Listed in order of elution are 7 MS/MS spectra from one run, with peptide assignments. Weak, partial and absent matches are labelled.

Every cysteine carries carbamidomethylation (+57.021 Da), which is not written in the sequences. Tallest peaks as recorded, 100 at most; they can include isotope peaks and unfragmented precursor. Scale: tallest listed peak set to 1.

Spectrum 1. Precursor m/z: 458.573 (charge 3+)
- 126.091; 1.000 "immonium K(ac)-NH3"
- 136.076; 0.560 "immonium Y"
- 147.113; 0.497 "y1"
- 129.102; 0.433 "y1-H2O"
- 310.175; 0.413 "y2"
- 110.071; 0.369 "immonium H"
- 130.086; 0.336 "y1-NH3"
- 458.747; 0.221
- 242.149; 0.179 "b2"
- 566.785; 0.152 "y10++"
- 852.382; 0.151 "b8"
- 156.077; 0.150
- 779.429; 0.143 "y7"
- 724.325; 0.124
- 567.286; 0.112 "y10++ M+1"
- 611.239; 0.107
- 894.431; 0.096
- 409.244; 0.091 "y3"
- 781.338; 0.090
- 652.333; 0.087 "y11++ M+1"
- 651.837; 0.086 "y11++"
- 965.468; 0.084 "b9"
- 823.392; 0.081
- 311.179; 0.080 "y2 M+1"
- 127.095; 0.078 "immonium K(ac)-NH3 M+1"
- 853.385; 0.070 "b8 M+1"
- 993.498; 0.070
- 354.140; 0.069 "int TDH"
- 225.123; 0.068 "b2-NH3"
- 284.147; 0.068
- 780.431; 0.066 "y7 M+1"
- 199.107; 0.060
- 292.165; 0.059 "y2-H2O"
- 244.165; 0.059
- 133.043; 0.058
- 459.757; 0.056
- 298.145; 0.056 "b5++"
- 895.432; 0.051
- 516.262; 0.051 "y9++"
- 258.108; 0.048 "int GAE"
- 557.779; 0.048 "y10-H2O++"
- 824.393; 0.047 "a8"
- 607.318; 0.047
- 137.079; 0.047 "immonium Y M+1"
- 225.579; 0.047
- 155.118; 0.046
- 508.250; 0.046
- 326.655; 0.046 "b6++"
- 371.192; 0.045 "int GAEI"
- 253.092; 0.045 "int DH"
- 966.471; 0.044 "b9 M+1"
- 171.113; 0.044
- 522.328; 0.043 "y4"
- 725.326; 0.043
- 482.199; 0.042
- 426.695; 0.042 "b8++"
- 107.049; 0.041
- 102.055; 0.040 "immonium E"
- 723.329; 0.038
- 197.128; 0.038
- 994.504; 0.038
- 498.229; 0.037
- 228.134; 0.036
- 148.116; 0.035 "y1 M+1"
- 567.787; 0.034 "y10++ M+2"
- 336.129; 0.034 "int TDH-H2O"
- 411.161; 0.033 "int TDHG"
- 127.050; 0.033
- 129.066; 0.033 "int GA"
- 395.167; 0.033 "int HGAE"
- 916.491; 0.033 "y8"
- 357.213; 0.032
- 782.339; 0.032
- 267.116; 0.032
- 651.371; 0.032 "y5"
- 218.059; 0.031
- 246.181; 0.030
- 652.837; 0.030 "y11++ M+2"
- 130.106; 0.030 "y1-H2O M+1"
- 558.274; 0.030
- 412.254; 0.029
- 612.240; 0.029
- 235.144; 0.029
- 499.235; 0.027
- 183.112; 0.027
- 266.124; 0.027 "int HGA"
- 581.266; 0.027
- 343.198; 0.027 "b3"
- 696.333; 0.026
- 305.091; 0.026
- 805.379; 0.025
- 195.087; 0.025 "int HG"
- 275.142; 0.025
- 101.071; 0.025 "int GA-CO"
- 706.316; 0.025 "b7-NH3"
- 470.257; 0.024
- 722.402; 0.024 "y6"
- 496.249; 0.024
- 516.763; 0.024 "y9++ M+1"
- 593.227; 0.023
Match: AK[Acetyl]TDHGAEIVYK
Reliability: 80%
Also possible: [Acetyl]-AKTDHGAEIVYK [10%]
Localization is not certain.

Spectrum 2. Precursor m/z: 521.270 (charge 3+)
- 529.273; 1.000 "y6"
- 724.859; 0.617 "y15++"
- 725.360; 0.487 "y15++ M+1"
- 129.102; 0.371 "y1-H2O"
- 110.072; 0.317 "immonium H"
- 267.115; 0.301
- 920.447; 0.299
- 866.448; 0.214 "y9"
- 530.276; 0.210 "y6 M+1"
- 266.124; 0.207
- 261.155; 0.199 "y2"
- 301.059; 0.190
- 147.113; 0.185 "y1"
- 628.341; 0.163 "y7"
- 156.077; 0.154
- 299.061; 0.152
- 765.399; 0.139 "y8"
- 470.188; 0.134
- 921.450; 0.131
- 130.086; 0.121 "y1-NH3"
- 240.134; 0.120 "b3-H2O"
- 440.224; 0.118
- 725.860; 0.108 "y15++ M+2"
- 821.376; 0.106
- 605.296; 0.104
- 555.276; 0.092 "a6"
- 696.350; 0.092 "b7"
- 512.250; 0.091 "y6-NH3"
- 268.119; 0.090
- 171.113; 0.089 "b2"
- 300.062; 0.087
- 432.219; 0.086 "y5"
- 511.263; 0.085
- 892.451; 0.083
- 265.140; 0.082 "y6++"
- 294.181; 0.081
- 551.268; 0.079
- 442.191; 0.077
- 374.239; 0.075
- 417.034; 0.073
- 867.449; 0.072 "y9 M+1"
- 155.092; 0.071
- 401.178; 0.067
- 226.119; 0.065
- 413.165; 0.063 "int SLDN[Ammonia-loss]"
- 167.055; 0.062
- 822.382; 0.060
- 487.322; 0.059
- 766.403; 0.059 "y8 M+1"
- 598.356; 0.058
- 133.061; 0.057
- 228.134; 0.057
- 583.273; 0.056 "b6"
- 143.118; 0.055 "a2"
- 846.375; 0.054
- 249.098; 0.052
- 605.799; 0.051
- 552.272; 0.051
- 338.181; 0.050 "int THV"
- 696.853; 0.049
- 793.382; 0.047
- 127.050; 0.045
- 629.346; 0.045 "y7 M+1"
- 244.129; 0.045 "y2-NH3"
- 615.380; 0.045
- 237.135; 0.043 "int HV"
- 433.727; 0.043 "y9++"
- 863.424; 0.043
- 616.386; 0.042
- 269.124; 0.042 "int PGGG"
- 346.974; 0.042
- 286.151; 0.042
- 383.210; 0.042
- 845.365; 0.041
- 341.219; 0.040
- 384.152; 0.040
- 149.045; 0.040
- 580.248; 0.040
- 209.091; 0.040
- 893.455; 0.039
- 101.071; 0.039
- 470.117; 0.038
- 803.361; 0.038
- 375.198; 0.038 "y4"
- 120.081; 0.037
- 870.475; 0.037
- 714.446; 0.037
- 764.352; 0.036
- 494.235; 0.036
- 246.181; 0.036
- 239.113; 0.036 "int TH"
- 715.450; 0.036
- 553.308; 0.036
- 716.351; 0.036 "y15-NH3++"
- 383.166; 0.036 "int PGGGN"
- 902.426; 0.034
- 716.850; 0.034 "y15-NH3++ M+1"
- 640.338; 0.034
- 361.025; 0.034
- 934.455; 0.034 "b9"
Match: IGSLDN[Ammonia-loss]ITHVPGGGNK
Reliability: 70%
Also possible: other [30%]

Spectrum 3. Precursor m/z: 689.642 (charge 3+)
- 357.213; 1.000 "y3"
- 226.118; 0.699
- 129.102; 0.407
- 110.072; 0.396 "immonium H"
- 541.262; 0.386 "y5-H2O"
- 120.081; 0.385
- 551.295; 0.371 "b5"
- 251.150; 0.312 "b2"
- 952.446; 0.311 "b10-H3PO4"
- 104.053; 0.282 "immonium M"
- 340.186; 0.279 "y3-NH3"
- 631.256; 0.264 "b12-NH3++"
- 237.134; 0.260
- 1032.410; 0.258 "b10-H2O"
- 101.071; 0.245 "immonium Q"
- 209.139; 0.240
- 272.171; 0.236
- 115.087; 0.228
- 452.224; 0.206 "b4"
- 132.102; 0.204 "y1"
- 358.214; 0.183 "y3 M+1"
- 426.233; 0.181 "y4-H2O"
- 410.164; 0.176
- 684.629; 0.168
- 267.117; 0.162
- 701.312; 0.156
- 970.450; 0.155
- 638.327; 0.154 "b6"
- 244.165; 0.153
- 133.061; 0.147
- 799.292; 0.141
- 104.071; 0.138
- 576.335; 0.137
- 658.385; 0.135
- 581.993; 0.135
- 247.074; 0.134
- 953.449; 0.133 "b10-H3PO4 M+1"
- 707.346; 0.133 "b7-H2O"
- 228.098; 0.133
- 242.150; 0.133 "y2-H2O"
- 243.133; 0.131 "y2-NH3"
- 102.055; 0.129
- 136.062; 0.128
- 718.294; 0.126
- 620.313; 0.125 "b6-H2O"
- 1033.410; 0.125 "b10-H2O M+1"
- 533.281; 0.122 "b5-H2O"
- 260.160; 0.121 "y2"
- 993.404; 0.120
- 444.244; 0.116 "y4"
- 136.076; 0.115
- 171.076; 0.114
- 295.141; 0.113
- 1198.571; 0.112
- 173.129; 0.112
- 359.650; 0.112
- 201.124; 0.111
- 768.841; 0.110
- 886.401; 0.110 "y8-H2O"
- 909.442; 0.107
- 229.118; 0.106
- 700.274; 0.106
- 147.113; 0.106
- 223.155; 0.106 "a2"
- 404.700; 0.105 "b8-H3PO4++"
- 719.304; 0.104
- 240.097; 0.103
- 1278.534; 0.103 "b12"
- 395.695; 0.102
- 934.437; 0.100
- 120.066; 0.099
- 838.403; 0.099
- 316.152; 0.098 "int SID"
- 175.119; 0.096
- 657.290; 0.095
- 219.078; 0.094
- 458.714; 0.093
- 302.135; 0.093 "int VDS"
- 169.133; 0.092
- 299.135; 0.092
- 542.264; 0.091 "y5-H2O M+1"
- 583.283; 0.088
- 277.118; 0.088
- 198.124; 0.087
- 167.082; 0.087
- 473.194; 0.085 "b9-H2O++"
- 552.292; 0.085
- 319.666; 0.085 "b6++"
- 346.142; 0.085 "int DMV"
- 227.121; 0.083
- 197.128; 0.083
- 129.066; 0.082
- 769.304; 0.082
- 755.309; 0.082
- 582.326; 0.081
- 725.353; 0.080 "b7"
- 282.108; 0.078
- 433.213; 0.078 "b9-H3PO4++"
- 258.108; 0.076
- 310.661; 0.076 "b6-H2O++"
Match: HLSNVSST[Phospho]GSIDMVDSPQL
Reliability: 45%
Also possible: HLSNVS[Phospho]STGSIDMVDSPQL [35%]; HLSNVSS[Phospho]TGSIDMVDSPQL [20%]
Localization is not certain.

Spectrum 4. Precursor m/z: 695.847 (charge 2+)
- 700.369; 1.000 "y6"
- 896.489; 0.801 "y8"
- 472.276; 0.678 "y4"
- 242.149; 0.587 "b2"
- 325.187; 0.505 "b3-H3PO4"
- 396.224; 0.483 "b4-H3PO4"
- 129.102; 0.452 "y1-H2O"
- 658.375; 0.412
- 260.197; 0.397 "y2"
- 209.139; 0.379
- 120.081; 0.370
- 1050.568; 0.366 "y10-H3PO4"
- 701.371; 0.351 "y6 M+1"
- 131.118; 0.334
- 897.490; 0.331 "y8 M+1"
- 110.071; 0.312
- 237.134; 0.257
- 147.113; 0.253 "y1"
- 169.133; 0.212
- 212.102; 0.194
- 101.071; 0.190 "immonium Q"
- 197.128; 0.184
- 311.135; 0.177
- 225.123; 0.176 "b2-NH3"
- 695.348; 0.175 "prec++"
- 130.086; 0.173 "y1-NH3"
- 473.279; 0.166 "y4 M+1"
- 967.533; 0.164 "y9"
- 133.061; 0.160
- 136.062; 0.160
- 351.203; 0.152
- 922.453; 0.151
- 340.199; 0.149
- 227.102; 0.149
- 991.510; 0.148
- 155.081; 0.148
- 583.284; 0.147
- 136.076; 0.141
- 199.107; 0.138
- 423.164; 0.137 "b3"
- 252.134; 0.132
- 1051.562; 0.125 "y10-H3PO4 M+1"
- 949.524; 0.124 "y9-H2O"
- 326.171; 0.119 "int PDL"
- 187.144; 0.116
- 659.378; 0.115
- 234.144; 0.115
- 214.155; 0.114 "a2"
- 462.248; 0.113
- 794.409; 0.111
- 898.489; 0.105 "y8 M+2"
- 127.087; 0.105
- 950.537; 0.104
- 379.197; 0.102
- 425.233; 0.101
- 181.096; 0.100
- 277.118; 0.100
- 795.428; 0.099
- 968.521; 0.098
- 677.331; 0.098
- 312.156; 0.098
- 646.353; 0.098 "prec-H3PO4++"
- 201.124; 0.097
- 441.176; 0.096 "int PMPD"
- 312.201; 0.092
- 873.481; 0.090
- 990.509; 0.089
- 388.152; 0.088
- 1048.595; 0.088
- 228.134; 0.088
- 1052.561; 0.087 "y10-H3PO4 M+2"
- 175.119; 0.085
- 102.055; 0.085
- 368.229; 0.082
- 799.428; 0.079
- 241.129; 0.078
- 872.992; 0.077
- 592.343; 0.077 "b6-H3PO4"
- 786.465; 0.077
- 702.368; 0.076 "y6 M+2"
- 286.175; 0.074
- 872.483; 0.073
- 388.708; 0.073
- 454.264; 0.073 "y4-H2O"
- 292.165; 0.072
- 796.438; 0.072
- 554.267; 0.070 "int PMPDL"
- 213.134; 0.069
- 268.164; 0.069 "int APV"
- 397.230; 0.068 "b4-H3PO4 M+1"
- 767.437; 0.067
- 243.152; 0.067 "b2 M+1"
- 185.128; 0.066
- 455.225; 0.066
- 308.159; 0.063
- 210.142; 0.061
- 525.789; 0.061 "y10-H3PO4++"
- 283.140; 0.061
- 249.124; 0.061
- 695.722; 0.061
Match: LQT[Phospho]APVPMPDLK via the M+1 peak
Reliability: 99%
Calculated mass: 1388.6775 Da
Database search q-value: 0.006

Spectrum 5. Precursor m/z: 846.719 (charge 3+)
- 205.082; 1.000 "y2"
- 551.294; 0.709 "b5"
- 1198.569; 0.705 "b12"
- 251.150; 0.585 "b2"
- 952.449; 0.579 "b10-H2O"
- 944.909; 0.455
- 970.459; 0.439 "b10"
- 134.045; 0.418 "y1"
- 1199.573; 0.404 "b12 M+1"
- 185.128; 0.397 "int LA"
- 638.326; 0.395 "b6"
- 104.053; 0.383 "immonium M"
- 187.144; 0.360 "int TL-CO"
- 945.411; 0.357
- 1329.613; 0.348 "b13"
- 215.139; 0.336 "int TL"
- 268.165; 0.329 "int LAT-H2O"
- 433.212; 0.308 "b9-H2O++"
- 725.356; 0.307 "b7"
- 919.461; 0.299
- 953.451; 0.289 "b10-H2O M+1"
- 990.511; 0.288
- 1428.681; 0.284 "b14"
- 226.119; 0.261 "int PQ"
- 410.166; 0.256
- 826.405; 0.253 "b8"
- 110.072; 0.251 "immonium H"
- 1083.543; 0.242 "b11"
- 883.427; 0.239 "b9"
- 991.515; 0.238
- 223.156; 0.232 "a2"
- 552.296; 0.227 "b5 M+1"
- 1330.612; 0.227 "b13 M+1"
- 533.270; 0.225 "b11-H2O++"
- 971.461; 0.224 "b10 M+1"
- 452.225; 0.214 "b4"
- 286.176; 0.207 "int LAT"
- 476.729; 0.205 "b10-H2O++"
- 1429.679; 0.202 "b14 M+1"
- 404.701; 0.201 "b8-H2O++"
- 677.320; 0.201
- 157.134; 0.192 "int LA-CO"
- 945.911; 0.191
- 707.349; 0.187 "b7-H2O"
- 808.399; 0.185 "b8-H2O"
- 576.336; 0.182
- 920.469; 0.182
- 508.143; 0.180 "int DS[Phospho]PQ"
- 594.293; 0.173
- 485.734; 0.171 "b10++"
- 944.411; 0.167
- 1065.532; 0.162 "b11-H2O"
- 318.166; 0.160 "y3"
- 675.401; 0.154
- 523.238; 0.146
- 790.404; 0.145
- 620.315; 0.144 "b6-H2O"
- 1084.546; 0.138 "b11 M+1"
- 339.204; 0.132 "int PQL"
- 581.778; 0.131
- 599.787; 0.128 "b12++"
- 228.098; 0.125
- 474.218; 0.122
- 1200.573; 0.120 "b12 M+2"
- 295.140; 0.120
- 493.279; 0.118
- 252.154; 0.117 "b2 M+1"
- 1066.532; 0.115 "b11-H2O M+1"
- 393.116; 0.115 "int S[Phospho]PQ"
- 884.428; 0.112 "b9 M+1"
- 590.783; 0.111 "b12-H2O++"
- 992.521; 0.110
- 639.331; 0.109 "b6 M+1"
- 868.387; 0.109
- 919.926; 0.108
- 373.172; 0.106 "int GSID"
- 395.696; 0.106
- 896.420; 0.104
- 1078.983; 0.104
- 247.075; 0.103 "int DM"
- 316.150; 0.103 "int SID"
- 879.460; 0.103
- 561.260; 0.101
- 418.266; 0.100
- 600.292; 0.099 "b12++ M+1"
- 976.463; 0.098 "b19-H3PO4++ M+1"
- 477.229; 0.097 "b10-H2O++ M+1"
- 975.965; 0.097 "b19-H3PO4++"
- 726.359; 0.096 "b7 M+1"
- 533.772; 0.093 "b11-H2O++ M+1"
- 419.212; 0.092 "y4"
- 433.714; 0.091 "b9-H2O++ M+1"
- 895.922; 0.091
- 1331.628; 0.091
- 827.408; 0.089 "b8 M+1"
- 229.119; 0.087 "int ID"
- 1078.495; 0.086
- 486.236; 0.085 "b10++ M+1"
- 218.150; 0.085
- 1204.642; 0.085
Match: HLSNVSSTGSIDMVDS[Phospho]PQLATLAD
Reliability: 99%
Calculated mass: 2537.1357 Da
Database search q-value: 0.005
Peptide ends: one end was not made by the enzyme

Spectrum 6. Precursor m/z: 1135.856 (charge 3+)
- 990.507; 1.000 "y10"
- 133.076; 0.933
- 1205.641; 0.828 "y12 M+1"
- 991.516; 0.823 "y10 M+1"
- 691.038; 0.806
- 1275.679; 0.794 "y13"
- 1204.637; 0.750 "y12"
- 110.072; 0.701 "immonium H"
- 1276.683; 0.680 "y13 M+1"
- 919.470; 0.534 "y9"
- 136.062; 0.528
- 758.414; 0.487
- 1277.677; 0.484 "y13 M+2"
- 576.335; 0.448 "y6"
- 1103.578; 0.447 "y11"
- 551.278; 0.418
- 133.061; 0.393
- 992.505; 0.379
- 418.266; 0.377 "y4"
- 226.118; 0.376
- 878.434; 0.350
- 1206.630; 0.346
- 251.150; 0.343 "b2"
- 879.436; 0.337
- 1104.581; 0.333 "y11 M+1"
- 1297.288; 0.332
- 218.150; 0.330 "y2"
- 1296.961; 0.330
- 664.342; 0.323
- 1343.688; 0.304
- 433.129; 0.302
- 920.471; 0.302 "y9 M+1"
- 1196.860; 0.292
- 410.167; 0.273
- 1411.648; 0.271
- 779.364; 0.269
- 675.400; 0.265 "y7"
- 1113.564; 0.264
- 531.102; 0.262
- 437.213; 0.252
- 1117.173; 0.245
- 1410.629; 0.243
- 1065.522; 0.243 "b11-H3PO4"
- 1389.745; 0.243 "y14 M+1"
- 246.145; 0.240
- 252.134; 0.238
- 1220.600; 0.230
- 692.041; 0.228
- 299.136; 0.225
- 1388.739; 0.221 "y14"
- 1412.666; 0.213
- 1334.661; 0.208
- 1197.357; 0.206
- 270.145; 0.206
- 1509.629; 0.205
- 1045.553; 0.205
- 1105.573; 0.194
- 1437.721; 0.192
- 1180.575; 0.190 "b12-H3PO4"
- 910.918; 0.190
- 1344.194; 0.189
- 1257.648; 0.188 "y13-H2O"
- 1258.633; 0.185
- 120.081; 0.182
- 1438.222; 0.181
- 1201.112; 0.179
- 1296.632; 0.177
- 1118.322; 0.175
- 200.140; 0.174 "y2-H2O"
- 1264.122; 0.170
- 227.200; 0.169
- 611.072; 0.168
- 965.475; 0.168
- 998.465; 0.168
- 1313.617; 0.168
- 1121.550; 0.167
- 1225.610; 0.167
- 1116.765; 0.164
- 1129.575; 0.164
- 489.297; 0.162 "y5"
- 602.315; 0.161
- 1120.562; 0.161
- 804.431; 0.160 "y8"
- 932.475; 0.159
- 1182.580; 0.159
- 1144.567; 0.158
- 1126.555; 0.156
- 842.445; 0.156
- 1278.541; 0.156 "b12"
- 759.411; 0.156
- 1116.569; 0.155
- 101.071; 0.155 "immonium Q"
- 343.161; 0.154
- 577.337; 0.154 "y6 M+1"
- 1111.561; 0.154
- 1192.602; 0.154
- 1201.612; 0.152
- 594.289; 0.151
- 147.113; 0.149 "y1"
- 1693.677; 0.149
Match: HLS[Phospho]NVSSTGSIDMVDS[Phospho]PQLATLADEVSASLAK via the M+2 peak
Reliability: 30%
Also possible: HLSNVSST[Phospho]GSIDMVDS[Phospho]PQLATLADEVSASLAK via the M+2 peak [30%]; HLSNVSSTGS[Phospho]IDMVDS[Phospho]PQLATLADEVSASLAK via the M+2 peak [25%]; HLSNVS[Phospho]STGSIDMVDS[Phospho]PQLATLADEVSASLAK via the M+2 peak [5%]
Localization is not certain.

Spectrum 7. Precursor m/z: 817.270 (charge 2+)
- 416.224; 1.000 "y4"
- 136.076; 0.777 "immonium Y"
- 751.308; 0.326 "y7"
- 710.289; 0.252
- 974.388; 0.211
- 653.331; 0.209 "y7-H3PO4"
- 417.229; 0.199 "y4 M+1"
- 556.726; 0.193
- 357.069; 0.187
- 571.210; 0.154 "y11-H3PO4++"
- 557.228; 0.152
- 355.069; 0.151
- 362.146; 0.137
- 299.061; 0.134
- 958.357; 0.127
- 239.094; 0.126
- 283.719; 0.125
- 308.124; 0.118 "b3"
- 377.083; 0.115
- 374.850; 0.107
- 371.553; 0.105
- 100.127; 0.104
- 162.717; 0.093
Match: SGYSS[Phospho]PGS[Phospho]PGT[Phospho]PGSR
Reliability: 60%
Also possible: SGYS[Phospho]S[Phospho]PGSPGT[Phospho]PGSR [10%]; SGYS[Phospho]SPGS[Phospho]PGT[Phospho]PGSR [5%]; other [25%]
Localization is not certain.

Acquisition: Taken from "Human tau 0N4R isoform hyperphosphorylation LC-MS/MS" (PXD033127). The sample was taken from Homo sapiens. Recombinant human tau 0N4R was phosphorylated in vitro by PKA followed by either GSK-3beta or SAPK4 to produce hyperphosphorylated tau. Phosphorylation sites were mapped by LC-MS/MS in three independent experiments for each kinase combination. Recombinant tau reduced (DTT), alkylated (iodoacetamide), trypsin digested; nanoUPLC C18 2-40% B over 30 min; Q Exactive Orbitrap, resolution 35000, m/z 380-1500, top 20 HCD. Enzyme: trypsin. The measurements were made on Q Exactive.